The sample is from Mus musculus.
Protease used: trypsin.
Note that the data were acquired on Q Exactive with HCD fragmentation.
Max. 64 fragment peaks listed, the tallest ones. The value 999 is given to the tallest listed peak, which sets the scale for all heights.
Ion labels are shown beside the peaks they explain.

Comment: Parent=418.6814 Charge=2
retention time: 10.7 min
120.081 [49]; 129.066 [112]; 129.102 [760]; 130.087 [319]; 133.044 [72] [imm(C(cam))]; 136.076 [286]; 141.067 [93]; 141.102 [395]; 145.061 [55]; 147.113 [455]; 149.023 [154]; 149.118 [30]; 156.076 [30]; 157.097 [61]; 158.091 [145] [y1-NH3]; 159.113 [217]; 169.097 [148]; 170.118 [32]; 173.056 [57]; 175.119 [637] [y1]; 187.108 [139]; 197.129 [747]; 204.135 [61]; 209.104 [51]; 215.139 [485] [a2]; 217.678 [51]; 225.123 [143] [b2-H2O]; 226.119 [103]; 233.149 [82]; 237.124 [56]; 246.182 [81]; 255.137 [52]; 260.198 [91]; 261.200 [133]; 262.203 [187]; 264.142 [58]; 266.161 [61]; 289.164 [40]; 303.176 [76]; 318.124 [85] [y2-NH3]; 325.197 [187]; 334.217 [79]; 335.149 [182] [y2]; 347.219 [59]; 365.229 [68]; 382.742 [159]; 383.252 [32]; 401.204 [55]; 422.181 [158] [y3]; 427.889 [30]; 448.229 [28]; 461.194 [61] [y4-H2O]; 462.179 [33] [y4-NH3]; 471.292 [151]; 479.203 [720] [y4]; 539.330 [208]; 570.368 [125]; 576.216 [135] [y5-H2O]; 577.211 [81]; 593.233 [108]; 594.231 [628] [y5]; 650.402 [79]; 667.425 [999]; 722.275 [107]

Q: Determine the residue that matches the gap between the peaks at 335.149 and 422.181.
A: The distance between the peaks is 87.032, which fits the residue mass of serine (S), 87.032.

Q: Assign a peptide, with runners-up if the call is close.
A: ELDGSC[Carbamidomethyl]R (confidence 99%)

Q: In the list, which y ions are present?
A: y1, y2, y3, y4 and y5.

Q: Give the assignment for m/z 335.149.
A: The ion observed at m/z 335.149 is y2. It represents the last 2 residues (CR), charge 1+.

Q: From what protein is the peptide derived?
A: Dipeptidase 1 (Dpep1, P31428), residues 372 to 378.

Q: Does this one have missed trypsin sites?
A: No site was missed.